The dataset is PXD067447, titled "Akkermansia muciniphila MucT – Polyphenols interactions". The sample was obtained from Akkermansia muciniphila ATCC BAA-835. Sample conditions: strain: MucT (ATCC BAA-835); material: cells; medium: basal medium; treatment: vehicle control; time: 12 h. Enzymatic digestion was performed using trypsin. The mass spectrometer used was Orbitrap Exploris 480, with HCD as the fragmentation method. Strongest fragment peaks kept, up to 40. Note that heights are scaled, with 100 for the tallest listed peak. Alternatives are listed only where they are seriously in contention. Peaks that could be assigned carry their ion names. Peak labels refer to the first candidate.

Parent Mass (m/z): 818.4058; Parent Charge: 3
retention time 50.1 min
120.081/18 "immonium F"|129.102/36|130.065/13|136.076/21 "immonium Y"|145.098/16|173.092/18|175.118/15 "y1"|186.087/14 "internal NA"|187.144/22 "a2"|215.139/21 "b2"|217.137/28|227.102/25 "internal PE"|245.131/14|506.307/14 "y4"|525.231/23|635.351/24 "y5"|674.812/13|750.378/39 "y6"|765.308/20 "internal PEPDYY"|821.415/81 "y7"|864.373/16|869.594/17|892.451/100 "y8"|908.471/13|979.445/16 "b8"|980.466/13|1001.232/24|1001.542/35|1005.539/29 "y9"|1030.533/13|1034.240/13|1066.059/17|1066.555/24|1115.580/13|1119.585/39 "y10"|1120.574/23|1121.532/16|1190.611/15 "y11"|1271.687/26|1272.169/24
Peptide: ITPEPDYYVNAANLAADEFLAR
Match confidence: 99%
PTMs: none
Formula: C111H165N27O36
Calculated monoisotopic mass: 2452.1911 Da
Precursor error: +1.8 ppm
Bonds covered: 11 of 21
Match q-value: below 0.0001
Protein match: Alpha-2-macroglobulin domain protein (Amuc_1565, B2ULJ9)
Protein positions: 370-391
Protein's organism: Akkermansia muciniphila
Observed mass: 2452.196 Da
Stretches of unproven order: I1-T2, P3-Y8, V9-A11, F19-A21